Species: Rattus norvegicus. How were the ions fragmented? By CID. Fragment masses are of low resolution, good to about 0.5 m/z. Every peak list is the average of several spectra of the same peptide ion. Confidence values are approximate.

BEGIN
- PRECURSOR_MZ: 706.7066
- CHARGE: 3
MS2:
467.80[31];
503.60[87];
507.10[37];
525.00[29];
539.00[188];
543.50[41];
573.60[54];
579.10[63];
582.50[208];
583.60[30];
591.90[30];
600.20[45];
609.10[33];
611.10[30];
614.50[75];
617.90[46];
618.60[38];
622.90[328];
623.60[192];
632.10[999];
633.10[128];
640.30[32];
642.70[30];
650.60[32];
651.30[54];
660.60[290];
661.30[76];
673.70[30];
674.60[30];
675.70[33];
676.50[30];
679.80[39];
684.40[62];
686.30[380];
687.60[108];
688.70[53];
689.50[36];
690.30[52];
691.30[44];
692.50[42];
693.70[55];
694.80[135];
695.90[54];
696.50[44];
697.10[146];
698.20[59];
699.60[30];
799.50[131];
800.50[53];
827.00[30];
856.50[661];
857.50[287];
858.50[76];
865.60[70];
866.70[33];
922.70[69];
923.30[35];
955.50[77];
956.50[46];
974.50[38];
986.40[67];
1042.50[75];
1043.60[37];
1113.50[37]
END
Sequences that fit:
* HKGGPM(ox)FYAASVGLPTVLEK (0.99)
Chemical formula: C97H152N24O27S | Monoisotopic mass: 2117.0979 Da | Backbone bonds with an ion: 7 of 19 | Order taken from the database: H1-A9, P15-E19
Fragment annotation:
686.30  y6
799.50  y7
856.50  y8
955.50  y9
1042.50  y10
1113.50  y11
503.60  b9 2+
539.00  b10 2+
582.50  b11 2+
632.10  b12 2+
660.60  b13 2+
986.40  b19 2+
622.90  b12-H2O 2+
800.50  y7 isotope
857.50  y8 isotope
956.50  y9 isotope
1043.60  y10 isotope